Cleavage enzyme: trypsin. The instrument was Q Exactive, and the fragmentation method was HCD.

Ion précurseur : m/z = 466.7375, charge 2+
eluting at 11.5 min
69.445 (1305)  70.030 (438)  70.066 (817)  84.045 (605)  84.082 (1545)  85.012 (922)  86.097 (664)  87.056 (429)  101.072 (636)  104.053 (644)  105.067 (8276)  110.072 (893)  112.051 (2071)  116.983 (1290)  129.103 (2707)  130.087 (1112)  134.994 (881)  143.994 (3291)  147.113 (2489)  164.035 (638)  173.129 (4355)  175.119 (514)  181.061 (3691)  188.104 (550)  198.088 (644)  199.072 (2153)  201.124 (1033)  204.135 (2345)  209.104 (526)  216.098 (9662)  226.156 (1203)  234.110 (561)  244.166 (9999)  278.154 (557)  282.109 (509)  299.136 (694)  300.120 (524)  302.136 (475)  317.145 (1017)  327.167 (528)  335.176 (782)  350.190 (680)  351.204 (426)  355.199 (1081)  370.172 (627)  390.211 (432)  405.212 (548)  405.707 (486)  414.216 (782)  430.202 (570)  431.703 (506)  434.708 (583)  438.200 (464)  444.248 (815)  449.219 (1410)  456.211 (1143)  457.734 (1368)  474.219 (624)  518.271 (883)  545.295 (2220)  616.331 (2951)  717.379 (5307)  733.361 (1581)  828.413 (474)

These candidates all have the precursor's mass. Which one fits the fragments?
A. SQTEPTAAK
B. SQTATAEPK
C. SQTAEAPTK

Answer: B

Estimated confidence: near certain
Annotated peaks: imm(P) (70.066) | imm(E-H2O) (84.045) | imm(K-NH3) (84.082) | imm(Q) (101.072) | y1-H2O (129.103) | y1-NH3 (130.087) | y1 (147.113) | a2 (188.104) | b2-H2O (198.088) | b2-NH3 (199.072) | b2 (216.098) | y2-H2O (226.156) | y2 (244.166) | b3-H2O (299.136) | b3-NH3 (300.120) | internal TAE (302.136) | b3 (317.145) | y7-H2O^2+ (350.190) | y3-H2O (355.199) | b4-H2O (370.172) | y8-H2O^2+ (414.216) | y4 (444.248) | prec-H2O^2+ (457.734) | y5 (545.295) | y6 (616.331) | y7 (717.379) | y8-NH3 (828.413)